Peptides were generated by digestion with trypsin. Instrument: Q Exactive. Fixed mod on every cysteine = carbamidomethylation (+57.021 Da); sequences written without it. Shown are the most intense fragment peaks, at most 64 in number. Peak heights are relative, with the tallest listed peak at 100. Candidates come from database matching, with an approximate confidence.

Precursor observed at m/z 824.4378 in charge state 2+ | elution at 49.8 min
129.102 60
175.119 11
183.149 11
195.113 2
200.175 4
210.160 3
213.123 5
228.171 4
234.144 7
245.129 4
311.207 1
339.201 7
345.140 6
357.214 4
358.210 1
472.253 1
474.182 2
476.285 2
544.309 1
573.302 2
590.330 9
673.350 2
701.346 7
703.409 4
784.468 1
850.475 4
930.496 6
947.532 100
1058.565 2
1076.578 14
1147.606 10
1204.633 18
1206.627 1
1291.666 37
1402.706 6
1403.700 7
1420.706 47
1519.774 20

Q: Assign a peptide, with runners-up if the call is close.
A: KVESGAEPFINSTLR (confidence 99%)

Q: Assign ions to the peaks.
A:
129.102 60 unknown
175.119 11 y1
183.149 11 unknown
195.113 2 unknown
200.175 4 a2
210.160 3 b2-H2O
213.123 5 unknown
228.171 4 b2
234.144 7 unknown
245.129 4 int(PF)
311.207 1 unknown
339.201 7 b3-H2O
345.140 6 int(ESGA)
357.214 4 b3
358.210 1 int(PFI)
472.253 1 int(PFIN)
474.182 2 unknown
476.285 2 y4
544.309 1 unknown
573.302 2 y5-NH3
590.330 9 y5
673.350 2 a7
701.346 7 b7
703.409 4 y6
784.468 1 unknown
850.475 4 y7
930.496 6 y8-NH3
947.532 100 y8
1058.565 2 b10
1076.578 14 y9
1147.606 10 y10
1204.633 18 y11
1206.627 1 unknown
1291.666 37 y12
1402.706 6 y13-H2O
1403.700 7 y13-H2O+i
1420.706 47 y13
1519.774 20 y14

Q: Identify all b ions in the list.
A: b2, b3, b7 and b10.